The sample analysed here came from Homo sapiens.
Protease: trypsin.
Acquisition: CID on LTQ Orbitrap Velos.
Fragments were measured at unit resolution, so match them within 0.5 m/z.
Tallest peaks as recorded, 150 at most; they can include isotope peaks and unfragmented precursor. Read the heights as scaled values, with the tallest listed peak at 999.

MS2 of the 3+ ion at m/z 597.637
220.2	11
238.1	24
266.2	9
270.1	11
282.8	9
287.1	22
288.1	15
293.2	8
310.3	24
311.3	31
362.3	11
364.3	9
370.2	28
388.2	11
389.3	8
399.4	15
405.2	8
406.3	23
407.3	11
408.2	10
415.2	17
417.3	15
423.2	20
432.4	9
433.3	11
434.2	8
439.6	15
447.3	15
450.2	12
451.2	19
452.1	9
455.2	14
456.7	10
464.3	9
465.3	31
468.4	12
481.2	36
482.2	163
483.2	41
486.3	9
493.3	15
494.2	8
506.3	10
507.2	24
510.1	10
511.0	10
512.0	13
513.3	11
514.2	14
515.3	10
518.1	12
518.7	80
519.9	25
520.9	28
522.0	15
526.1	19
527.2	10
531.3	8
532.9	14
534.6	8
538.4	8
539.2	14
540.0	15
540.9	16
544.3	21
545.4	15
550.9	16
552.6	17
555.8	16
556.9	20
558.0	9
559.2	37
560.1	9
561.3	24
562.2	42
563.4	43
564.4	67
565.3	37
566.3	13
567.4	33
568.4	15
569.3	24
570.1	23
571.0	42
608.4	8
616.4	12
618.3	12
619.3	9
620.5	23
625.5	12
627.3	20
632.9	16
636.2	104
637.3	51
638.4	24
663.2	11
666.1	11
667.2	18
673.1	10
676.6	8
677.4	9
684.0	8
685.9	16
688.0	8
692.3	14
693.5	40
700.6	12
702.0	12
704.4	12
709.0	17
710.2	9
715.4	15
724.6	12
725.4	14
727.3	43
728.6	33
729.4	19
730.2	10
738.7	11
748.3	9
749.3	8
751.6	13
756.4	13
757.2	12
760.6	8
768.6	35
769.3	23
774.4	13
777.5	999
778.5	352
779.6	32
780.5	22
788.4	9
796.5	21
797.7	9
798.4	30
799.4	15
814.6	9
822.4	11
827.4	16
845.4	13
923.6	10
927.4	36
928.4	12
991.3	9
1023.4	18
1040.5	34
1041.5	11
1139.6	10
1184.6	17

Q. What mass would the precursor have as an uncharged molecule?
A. 1789.889 Da. Working: subtract the proton mass 1.00728 from the m/z, then multiply by 3.

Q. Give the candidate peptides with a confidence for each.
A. TK[+8.0142]PADMVIEAYGHGQR[+10.0083], secure, 99%

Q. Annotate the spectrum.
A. b2 at 238.1, y3 at 370.2, b4 at 406.3, y4 at 507.2, y9(2+) at 520.9, y10-18(2+) at 561.3, y5 at 564.4, y11(2+) at 636.2, y12(2+) at 693.5, y6 at 727.3, y14(2+) at 777.5, y7 at 798.4, y7 13C at 799.4, y8 at 927.4, y8 13C at 928.4, y9 at 1040.5, y9 13C at 1041.5

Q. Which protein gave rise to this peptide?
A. Pyridoxal phosphate homeostasis protein (PLPBP, O94903), residues 48 to 63.